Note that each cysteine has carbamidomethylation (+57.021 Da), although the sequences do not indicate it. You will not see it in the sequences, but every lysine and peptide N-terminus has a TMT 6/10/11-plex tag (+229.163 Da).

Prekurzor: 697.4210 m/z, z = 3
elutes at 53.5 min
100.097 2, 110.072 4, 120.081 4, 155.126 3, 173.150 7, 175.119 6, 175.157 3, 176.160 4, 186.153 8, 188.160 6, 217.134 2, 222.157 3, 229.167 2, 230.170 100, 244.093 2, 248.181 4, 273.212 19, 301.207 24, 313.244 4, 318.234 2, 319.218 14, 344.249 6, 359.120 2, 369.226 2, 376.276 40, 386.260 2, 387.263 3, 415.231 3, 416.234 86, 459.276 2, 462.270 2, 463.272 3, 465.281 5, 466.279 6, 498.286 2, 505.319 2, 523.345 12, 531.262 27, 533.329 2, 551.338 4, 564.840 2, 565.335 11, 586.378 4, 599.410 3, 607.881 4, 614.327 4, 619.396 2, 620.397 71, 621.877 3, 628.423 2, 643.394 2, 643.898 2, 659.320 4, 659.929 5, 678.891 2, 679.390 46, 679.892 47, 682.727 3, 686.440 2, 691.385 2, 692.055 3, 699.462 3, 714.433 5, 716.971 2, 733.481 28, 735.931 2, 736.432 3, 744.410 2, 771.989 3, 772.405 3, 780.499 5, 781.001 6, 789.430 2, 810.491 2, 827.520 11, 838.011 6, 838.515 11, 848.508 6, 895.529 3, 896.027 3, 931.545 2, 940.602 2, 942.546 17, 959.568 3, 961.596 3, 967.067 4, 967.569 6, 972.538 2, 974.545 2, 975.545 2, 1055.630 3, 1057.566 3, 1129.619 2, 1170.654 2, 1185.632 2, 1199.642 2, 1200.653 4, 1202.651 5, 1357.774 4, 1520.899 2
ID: AN(deam)DQLKIDIPFK
Posterior probability: 0.99
Calculated monoisotopic mass: 2089.2392 Da; Mass error: +1.0 ppm; Intensity explained: 73%; Bond coverage: 11 of 11; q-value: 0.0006; Species: Mus musculus; Residues the ladder does not order: none
Fragment assignments:
F immonium 120.08
tag ion 230.17
internal-DQ 244.09
a1 273.21
b1 301.21
internal-N(deam)DQ 359.12
y1 376.28
b2 416.23
y2 523.35
b3 531.26
b6 2+ 565.34
internal-KID 586.38
internal-QLK 599.41
y3 620.40
b7 2+ 621.88
b4 659.32
y7 2+ 659.93
b8 2+ 679.39
b8 2+ isotope 679.89
internal-LKID 699.46
internal-DQLK 714.43
y4 733.48
b9 2+ 735.93
b9 2+ isotope 736.43
a5 744.41
y9-NH3 2+ 771.99
b5 772.41
y9 2+ 780.50
y9 2+ isotope 781.00
y10 2+ 838.01
y10 2+ isotope 838.52
y5 848.51
y11 2+ 895.53
y11 2+ isotope 896.03
y6 961.60
b8 1357.77

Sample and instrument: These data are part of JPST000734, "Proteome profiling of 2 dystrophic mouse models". The sample material stems from Mus musculus. Recorded for this sample: strain: C57BL/6 background; material: tibialis anterior muscle; health: mixed: healthy and Duchenne muscular dystrophy models; time: 16 weeks of age; multiplexed genotypes: wild type, mdx, mdx52 (3 mice each); fraction: IEF fraction 31. Proteins were subjected to digestion with trypsin. The instrument was Q Exactive, and the fragmentation method was HCD.